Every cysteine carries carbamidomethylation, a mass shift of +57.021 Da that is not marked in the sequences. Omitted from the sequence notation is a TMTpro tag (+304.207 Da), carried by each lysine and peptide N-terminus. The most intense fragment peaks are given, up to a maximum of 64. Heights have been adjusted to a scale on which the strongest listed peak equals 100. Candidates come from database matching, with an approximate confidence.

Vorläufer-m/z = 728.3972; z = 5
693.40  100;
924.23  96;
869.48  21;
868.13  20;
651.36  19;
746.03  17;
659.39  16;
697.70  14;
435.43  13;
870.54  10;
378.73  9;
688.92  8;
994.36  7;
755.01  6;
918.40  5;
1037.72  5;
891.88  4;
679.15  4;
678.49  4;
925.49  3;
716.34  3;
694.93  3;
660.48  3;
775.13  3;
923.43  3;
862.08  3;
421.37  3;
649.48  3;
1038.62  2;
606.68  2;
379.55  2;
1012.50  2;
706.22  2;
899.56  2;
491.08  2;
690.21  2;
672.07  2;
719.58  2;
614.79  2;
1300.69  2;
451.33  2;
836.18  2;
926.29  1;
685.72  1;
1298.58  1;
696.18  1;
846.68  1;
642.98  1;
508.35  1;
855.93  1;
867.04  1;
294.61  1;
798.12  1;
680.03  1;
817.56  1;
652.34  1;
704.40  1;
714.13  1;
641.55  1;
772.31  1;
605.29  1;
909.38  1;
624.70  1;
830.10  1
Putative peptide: EGPAPIPAPLEATGSEPTEDAEGHKPK - 99%
Calculated monoisotopic mass: 3636.9457 Da
Intensity explained: 48%
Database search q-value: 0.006
Protein: Na(+)/H(+) exchange regulatory cofactor NHE-RF3 (Pdzk1, Q9JIL4)
Residues: 351-377
Organism: Mus musculus
Interpreted peaks: b5++ 378.73, b6++ 435.43, b4 659.39, b4 isotope 660.48, y13+++ 678.49, y14+++ 697.70, y16+++ 755.01, b13++ 775.13, y19+++ 868.13, b6 869.48, b6 isotope 870.54, y21+++ 924.23, b8 1037.72, b8 isotope 1038.62

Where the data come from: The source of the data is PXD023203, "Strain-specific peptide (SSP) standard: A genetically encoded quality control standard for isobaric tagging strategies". Derived from Mus musculus. Sample details: material: liver; mixed channels: liver from 8 mouse strains (129S1/SvImJ, A/J, C57BL/6J, CAST/EiJ, NOD/ShiLtJ, NZO/HlLtJ, PWK/PhJ, WSB/EiJ). The peptides result from digestion with trypsin. Mass spectrometer Orbitrap Eclipse, fragmentation CID. Low-resolution MS/MS; allow 0.5 m/z on fragment masses.